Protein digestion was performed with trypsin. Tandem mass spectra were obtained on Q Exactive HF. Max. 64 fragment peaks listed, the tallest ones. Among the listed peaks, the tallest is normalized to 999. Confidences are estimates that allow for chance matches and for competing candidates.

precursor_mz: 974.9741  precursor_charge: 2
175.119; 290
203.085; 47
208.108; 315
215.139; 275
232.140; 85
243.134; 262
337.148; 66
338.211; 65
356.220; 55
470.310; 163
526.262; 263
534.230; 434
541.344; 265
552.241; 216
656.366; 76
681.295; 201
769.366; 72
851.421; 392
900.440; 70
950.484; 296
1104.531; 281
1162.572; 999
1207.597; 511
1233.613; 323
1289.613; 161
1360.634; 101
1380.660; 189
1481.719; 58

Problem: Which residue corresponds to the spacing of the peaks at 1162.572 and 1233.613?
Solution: The step is 71.041; alanine (A) has residue mass 71.037 and matches it.

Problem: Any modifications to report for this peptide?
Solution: Modifications to report: none.

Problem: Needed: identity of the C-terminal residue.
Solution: R, arginine.

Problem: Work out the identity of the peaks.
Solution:
y1: 175.12
b2-H2O: 208.11
b3-NH3: 337.15
y4: 526.26
b5-NH3: 552.24
b7-H2O: 769.37
y7: 851.42
y8: 950.48
y10: 1162.57
y11: 1233.61
y12: 1380.66
y13: 1481.72

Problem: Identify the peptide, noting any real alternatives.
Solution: QPQNTFAPDVPLDTYSR [near certain, 99%]

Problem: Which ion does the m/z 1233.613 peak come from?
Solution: The peak at m/z 1233.613 is the ion y11, which here means the last 11 residues (APDVPLDTYSR), charge 1+.